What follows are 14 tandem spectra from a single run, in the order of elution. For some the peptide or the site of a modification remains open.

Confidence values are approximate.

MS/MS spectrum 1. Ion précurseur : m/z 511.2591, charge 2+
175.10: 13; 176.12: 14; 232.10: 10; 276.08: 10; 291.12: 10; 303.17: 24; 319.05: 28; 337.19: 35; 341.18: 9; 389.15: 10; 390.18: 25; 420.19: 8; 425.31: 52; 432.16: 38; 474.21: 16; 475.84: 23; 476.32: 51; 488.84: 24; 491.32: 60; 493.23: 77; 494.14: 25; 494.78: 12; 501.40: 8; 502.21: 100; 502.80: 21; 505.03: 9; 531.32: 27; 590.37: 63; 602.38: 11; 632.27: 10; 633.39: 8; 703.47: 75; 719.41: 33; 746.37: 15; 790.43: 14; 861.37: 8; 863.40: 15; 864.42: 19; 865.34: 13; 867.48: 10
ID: unknown

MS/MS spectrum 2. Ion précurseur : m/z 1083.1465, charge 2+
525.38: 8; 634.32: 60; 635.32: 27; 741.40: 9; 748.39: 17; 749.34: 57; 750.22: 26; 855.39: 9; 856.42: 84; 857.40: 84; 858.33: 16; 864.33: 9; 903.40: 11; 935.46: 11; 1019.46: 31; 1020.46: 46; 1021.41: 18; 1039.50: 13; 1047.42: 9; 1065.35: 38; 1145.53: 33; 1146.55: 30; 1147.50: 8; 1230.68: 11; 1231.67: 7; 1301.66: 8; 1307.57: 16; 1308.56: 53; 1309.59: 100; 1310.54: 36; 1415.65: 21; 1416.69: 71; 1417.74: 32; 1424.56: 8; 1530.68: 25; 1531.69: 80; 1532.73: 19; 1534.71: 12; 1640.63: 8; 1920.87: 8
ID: no reliable match

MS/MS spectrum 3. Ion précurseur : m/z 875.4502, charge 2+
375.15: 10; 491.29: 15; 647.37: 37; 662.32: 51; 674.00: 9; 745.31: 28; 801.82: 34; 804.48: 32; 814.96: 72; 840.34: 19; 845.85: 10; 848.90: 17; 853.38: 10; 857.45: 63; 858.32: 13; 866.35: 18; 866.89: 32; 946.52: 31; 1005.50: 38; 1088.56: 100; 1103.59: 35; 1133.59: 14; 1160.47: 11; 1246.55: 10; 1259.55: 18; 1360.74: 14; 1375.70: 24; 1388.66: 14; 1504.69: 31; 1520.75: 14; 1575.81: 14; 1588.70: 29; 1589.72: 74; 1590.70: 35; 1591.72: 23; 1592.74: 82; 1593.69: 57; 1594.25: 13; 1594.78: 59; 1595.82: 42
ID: (tmtpro)-GANDTLEQLEEAR
Conf.: fairly high, 90%
Mods: a TMTpro tag on the N-terminus | Error: -0.4 ppm | Bonds covered: 8 of 12 | Residues the ladder does not order: A2-D4, T5-E7
Peak identities:
  375.15 y3
  662.32 b4
  745.31 y6 or b5-18
  866.89 precursor-18^2
  1005.50 b7
  1088.56 y9
  1133.59 b8
  1246.55 b9
  1375.70 b10
  1388.66 y12
  1504.69 b11
  1575.81 b12

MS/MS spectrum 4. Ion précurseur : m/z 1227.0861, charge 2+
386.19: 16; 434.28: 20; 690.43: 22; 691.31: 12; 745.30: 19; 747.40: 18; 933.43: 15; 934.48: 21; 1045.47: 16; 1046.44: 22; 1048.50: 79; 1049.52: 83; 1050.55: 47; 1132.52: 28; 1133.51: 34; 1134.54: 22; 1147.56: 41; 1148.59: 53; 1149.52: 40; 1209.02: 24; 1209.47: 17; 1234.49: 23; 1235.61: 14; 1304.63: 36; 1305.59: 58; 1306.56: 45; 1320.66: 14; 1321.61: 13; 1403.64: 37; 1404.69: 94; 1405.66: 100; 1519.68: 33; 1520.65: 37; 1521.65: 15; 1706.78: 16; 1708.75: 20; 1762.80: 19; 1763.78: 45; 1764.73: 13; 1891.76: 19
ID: unassigned

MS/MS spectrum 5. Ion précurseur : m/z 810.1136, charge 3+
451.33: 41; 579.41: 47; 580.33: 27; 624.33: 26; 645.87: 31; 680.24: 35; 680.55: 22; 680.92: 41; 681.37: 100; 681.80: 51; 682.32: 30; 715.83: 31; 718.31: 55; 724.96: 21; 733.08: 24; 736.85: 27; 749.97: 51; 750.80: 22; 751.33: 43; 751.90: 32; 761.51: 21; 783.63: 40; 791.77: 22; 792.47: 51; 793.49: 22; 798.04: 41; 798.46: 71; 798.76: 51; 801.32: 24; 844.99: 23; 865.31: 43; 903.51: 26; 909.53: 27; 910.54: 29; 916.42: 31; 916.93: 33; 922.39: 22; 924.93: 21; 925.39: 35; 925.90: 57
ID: unassigned

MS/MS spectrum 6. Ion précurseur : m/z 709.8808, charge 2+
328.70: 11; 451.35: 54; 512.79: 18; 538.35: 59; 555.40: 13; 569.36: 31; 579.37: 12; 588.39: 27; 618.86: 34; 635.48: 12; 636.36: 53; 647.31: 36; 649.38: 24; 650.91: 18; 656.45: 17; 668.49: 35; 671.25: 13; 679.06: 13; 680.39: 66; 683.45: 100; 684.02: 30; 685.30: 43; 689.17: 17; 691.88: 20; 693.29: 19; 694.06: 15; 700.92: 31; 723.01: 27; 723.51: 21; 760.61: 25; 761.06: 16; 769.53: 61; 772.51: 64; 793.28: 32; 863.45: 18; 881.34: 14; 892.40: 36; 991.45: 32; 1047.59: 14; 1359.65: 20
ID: not identified

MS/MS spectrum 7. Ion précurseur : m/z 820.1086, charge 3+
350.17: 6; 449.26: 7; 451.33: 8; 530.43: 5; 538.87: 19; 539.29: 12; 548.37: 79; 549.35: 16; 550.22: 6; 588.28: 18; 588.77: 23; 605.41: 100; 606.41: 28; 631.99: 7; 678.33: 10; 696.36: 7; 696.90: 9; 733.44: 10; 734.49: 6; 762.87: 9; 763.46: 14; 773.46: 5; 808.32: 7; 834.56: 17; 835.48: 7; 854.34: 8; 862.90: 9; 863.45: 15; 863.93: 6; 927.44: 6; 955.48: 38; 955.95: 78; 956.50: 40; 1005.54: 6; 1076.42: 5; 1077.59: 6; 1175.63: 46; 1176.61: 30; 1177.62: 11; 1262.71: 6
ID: not identified

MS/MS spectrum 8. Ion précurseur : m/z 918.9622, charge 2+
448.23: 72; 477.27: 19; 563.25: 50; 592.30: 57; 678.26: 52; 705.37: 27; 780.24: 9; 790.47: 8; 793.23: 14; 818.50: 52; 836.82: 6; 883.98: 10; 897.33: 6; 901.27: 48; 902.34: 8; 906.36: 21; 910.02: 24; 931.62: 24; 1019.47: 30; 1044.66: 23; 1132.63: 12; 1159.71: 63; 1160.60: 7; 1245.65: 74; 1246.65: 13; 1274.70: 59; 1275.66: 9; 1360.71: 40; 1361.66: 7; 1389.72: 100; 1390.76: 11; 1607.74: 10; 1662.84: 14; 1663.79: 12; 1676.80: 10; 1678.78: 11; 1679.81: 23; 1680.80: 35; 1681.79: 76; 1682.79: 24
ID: no confident match

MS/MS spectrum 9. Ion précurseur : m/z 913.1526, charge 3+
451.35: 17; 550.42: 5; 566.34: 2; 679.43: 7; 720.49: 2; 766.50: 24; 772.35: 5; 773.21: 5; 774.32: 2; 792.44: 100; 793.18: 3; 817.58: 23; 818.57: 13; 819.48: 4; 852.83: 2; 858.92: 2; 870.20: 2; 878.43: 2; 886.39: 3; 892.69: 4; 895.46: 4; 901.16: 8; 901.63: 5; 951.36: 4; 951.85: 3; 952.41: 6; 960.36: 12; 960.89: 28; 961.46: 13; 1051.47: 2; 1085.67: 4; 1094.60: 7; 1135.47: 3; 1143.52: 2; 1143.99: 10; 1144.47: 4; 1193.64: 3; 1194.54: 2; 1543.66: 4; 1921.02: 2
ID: no confident match

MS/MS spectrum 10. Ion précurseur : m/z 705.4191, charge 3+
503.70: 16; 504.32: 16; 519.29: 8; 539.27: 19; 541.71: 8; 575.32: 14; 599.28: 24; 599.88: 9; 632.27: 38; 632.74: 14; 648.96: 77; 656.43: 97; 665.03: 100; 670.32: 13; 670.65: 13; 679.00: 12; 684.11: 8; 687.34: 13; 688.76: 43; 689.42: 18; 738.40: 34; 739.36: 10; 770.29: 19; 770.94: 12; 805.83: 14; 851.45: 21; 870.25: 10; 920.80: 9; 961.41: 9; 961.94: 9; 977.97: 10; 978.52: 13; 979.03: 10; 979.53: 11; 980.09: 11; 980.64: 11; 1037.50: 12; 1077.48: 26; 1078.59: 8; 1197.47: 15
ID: none found

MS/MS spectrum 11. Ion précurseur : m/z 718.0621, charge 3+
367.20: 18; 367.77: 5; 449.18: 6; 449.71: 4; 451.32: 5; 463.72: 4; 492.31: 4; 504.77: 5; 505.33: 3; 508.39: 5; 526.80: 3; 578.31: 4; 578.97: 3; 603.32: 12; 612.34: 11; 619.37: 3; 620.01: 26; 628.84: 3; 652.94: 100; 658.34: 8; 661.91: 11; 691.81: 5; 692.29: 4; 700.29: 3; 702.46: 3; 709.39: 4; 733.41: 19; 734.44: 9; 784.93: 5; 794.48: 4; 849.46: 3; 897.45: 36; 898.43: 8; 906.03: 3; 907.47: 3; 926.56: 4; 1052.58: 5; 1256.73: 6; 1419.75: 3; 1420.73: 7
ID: none found

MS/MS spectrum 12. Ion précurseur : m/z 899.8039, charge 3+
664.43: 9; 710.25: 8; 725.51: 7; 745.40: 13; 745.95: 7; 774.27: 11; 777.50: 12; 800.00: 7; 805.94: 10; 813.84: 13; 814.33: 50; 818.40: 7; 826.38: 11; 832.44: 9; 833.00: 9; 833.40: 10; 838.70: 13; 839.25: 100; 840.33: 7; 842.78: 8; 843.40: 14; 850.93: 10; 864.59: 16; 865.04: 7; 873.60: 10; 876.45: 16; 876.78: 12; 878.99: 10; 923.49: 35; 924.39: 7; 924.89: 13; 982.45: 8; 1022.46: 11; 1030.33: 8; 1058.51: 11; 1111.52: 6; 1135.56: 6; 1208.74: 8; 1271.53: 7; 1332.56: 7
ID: no confident match

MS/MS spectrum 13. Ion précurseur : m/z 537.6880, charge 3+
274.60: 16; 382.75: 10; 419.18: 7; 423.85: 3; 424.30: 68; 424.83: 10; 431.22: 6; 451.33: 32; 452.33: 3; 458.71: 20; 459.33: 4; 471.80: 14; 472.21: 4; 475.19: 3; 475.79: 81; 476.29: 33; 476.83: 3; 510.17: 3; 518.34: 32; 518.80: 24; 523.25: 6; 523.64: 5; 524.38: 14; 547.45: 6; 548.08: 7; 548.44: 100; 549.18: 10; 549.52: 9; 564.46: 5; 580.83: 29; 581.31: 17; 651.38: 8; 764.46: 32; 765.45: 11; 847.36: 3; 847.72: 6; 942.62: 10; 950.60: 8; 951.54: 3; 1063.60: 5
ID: unknown

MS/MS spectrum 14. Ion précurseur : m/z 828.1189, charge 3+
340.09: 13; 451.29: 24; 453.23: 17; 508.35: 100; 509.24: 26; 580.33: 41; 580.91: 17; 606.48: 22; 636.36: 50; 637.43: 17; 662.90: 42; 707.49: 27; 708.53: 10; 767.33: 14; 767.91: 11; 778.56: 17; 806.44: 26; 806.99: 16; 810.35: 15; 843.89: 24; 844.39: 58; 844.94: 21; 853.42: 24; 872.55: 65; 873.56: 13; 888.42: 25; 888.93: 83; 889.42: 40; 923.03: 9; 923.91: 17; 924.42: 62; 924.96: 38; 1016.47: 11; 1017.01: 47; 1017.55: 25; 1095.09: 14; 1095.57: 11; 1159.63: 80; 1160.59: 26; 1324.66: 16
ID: not identified

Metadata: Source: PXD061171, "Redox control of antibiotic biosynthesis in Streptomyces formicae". Sample organism: Streptomyces formicae. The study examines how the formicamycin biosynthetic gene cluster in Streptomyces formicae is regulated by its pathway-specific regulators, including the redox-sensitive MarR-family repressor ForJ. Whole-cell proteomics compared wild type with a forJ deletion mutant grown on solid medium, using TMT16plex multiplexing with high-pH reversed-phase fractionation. enzyme=trypsin. MS/MS on Orbitrap Eclipse, fragmentation by CID. The fragment scans are low resolution (about ±0.5 m/z).